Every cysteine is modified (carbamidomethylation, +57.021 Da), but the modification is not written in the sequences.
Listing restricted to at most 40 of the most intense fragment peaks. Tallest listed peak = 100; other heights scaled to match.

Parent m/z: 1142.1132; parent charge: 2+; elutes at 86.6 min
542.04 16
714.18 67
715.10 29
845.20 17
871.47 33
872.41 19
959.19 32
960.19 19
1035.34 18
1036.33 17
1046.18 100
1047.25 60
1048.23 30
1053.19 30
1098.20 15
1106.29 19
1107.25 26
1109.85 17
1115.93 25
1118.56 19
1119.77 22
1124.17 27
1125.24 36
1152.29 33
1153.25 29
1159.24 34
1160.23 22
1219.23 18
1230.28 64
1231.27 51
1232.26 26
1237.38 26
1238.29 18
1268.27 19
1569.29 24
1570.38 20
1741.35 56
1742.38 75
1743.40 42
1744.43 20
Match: ITLDVPSDLVALSNMPVIEEK [0.90]
Modified residues: none
Molecular formula: C101H171N23O34S
Calculated mass: 2282.2080 Da
Precursor mass error: +1.7 ppm
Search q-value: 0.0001
Fragment annotation: {"542.04": "b5", "714.18": "y6", "715.10": "y6 13C", "845.20": "y7", "871.47": "y16²⁺", "959.19": "y8", "960.19": "y8 13C", "1035.34": "b10-H2O", "1046.18": "y9", "1047.25": "y9 13C", "1053.19": "b10", "1106.29": "b11-H2O", "1124.17": "b11", "1159.24": "y10", "1160.23": "y10 13C", "1219.23": "b12-H2O", "1230.28": "y11", "1231.27": "y11 13C", "1237.38": "b12", "1238.29": "b12 13C"}

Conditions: The proteins underwent trypsin digestion. Method used for fragmentation: CID. Fragments were measured at unit resolution, so match them within 0.5 m/z.